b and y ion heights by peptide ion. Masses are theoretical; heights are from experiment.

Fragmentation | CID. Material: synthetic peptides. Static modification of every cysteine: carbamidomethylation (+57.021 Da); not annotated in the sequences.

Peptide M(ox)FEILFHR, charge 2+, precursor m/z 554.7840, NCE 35
'175.119','12' y_1; '295.111','36' b_2; '312.178','34' y_2; '343.211','3' y_5^2; '407.732','8' y_6^2
'424.154','72' b_3; '459.246','93' y_3; '481.266','6' y_7^2; '537.238','42' b_4; '572.330','100' y_4
'650.322','17' b_5; '685.414','89' y_5; '797.390','12' b_6; '814.457','78' y_6; '934.449','18' b_7
'961.525','8' y_7

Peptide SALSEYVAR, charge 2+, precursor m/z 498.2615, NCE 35
'159.076','10' b_2; '175.119','4' y_1; '246.156','17' y_2; '272.160','25' b_3; '345.224','15' y_3
'359.193','12' b_4; '419.227','85' y_7^2; '454.745','2' y_8^2; '488.235','12' b_5; '508.288','43' y_4
'637.330','35' y_5; '651.298','8' b_6; '724.362','100' y_6; '750.367','11' b_7; '821.404','6' b_8
'837.446','49' y_7

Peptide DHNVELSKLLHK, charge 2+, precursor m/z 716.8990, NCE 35
'253.093','18' b_2; '284.172','7' y_2; '367.136','11' b_3; '397.256','3' y_3; '419.779','1' y_7^2
'462.233','2' b_8^2; '466.204','13' b_4; '510.340','9' y_4; '533.835','11' y_9^2; '590.856','10' y_10^2
'595.247','17' b_5; '638.435','5' y_5; '643.846','39' b_11^2; '659.385','100' y_11^2; '708.331','77' b_6
'725.467','7' y_6; '795.363','4' b_7; '838.551','12' y_7; '923.458','5' b_8; '967.594','25' y_8
'1036.542','5' b_9; '1066.662','12' y_9; '1149.626','15' b_10; '1180.705','18' y_10; '1286.685','4' b_11

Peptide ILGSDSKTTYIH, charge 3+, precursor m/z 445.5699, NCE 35
'156.077','2' y_1; '227.175','13' b_2; '425.227','25' y_7^2; '486.256','6' b_5; '526.256','2' y_9^2
'533.272','1' y_4; '554.767','100' y_10^2; '590.316','1' b_11^2; '611.309','21' y_11^2; '634.320','1' y_5

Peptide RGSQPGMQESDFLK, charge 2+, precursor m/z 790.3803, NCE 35
'260.197','8' y_2; '301.162','5' b_3; '357.671','1' b_7^2; '407.265','34' y_3; '429.220','47' b_4
'486.222','8' b_9^2; '522.292','8' y_4; '526.273','3' b_5; '527.747','2' y_9^2; '529.738','3' b_10^2
'576.274','1' y_10^2; '583.295','7' b_6; '587.251','14' b_11^2; '609.324','23' y_5; '660.786','12' b_12^2
'683.819','2' y_12^2; '712.330','2' y_13^2; '714.335','25' b_7; '717.328','11' b_13^2; '738.367','8' y_6
'842.394','17' b_8; '866.425','6' y_7; '971.436','36' b_9; '997.466','3' y_8; '1054.487','3' y_9
'1058.468','13' b_10; '1151.540','29' y_10; '1173.495','100' b_11; '1279.599','1' y_11; '1320.564','46' b_12
'1423.652','3' y_13; '1433.648','45' b_13